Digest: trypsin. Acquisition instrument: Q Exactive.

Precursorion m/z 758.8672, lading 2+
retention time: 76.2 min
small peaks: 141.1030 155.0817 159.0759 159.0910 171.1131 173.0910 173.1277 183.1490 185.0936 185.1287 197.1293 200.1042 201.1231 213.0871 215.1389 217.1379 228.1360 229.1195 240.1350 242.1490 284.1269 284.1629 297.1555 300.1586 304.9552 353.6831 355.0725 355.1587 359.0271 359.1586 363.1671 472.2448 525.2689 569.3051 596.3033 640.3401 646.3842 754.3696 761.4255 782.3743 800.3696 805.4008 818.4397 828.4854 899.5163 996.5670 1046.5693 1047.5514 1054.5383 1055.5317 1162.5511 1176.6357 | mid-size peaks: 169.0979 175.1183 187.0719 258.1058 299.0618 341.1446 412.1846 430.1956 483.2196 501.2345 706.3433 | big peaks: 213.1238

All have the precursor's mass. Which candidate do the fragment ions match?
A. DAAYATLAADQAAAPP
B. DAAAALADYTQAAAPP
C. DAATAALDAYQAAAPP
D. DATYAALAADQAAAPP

Choose C, DAATAALDAYQAAAPP. Matched b and y ions per candidate: 6 for A, 5 for B, 9 for C and 5 for D.

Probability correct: 0.99
Ion assignments:
  141.1030 internal AP-CO
  155.0817 internal AT-H2O
  159.0759 a2+
  169.0979 internal AP
  173.0910 internal AT
  185.1287 internal AL
  187.0719 b2+
  200.1042 internal QA
  201.1231 internal LD-CO
  213.1238 y2+
  229.1195 internal LD
  240.1350 internal AAP
  258.1058 b3+
  284.1629 y3+
  300.1586 internal ALD
  341.1446 b4-H2O+
  359.1586 b4+
  363.1671 internal AYQ
  412.1846 b5-H2O+
  430.1956 b5+
  483.2196 b6-H2O+
  501.2345 b6+
  596.3033 b7-H2O+
  782.3743 b9-H2O+
  800.3696 b9+
  1162.5511 b12+